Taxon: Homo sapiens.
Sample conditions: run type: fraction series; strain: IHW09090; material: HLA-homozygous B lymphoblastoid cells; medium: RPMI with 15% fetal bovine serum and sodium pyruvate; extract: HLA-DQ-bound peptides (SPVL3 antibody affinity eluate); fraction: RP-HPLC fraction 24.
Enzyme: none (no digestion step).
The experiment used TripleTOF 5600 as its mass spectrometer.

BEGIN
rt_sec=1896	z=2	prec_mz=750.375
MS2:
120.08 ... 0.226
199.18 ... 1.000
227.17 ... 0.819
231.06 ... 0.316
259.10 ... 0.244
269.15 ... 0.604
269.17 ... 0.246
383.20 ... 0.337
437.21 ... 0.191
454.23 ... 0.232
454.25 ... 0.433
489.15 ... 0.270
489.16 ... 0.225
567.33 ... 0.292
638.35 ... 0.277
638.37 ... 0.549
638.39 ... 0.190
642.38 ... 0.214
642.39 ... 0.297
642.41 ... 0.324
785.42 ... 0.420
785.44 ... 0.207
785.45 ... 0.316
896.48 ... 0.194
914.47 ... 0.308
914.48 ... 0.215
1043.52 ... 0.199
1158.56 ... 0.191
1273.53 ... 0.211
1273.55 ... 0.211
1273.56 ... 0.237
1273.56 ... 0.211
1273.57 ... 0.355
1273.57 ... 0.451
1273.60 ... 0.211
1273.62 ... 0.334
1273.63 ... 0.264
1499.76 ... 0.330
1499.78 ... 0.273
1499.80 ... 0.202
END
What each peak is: {"y3": 383.20, "y4": 454.23, "y5": 567.33, "y6": 638.37, "y7": 785.44, "y8": 914.47, "y9": 1043.52, "y10": 1158.56, "y11": 1273.57, "b2": 227.17, "y4-NH3": 437.21, "a2": 199.18, "internal DDEE": 489.15, "immonium F": 120.08}
Candidate: LLDDEEFALANHL
Conf.: 99%
Alternatives: none in contention
Modifications: none
Formula: C67H102N16O23
Monoisotopic mass: 1498.7304 Da
Explained intensity: 42%
Cleavages seen: 9 of 12
Stretches of unproven order: N11-L13